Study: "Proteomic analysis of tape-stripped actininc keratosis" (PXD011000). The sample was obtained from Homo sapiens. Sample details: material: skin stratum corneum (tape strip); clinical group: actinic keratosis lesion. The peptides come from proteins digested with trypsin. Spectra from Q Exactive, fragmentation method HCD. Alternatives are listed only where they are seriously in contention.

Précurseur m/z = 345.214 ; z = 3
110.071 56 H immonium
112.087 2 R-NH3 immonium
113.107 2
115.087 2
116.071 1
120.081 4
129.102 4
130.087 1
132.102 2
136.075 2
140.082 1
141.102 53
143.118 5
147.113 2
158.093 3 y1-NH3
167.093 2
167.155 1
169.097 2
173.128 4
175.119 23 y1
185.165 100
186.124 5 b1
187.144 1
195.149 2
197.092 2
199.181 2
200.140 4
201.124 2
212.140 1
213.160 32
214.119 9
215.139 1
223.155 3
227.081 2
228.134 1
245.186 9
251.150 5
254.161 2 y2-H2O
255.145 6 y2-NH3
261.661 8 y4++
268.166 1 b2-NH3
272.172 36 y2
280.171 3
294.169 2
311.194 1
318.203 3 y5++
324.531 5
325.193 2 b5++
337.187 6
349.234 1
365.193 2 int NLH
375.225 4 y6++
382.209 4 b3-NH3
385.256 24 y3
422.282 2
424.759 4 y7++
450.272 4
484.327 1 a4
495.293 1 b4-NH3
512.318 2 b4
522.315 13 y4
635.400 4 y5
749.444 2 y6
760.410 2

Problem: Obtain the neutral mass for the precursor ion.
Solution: Taking the proton mass 1.00728 off the m/z and then multiplying by 3 gives 1032.620 Da.

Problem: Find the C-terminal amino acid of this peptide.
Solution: Arginine, symbol R.

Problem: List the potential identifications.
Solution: (cam)-KVNLHLPR, 85%

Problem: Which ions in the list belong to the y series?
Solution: y1, y2, y3, y4, y5, y6 and y7.

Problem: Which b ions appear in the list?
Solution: b1, b4 and b5.

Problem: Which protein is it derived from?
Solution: Serpin B13 (SERPINB13, Q9UIV8), residues 280 to 287.